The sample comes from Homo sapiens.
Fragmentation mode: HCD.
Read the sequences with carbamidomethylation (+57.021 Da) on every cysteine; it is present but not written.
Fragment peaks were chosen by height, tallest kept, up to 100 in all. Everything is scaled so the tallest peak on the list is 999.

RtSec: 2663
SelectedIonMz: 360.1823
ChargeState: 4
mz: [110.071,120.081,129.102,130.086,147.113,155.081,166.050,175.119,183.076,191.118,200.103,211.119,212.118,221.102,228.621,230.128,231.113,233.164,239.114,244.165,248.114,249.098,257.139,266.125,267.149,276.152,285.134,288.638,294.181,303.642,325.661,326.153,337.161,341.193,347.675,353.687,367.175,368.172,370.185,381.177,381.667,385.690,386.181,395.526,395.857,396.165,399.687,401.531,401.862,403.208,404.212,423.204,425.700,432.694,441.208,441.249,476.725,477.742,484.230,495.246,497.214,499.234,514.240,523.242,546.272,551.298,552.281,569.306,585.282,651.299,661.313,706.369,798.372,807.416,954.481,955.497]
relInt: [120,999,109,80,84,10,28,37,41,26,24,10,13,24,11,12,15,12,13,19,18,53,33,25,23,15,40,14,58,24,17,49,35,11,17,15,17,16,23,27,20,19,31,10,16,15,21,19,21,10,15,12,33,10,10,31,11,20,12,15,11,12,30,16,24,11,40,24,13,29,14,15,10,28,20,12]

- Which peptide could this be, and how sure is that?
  {"FAQHFTHQFFK": 0.99}

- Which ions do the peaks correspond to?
  110.071 imm H
120.081 imm F
129.102 y1-18
130.086 y1-17
147.113 y1
191.118 a2
200.103 int. AQ
211.119 int. TH-28
221.102 int. TH-18
239.114 int. TH
257.139 int. HF-28
266.125 int. QH
285.134 int. HF
294.181 y2
337.161 int. AQH
353.687 y5^2+
367.175 int. THQ
368.172 int. HFT-18
386.181 int. HFT
404.212 y6^2+
423.204 int. QFF
441.249 y3
477.742 y7^2+
484.230 b4
499.234 b8^2+
514.240 int. QHFT
523.242 int. HFTH
546.272 y8^2+
551.298 y4-18
552.281 y4-17
569.306 y4
706.369 y5
807.416 y6
954.481 y7

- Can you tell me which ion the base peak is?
  That peak, m/z 120.081, is imm F: the immonium ion of phenylalanine.